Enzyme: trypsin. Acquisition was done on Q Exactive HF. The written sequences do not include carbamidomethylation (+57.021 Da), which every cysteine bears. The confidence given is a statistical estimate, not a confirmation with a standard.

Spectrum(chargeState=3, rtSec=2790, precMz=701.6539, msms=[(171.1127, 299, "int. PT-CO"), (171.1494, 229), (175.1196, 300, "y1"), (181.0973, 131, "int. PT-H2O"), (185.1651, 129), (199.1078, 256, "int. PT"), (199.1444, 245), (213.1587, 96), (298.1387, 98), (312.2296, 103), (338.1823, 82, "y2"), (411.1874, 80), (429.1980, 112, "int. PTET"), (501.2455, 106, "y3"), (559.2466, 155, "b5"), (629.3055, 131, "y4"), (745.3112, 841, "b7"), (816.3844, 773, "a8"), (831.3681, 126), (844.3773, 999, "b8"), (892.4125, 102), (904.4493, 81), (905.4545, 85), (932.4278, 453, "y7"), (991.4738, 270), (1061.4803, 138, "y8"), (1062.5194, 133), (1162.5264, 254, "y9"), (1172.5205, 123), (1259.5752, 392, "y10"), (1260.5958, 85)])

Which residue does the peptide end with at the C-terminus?
R, that is, arginine.

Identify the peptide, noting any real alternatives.
TRADDEGVPTETMAQYYR [99%]

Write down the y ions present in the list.
y1, y2, y3, y4, y7, y8, y9 and y10.

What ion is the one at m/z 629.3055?
That peak, m/z 629.3055, is y4: the last 4 residues (QYYR), charge 1+.

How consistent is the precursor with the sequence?
Calculated m/z: 701.6531; error: +1.1 ppm.